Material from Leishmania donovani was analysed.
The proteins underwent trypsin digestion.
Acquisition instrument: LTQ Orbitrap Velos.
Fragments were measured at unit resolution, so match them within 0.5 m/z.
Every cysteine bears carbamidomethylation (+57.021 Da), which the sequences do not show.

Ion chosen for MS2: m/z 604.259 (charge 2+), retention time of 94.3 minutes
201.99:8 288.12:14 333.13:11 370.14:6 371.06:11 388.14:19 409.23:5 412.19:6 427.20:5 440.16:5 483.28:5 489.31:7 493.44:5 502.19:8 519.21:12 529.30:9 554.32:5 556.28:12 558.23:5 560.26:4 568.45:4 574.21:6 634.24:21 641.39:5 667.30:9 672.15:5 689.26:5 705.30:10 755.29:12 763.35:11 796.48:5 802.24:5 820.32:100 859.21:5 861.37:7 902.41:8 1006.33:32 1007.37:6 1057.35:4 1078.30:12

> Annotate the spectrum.
y3 +GEK 333.13; y4 +W 519.21; y5 +D 634.24; y6 +E 763.35; y7 +G 820.32; y8 +W 1006.33; b2 +NS 201.99; b3 +W 388.14; b5 +GE 574.21; b6 +D 689.26; y4-NH3 502.19; y7-H2O 802.24; b3-H2O 370.14; b3-NH3 371.06; b4-H2O 427.20; b5-H2O 556.28; b6-NH3 672.15; y8 M+1 1007.37

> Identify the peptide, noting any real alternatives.
NSWGEDWGEK
Estimated probability: 99%
Could also be: none in contention

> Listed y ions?
y3, y4, y5, y6, y7 and y8.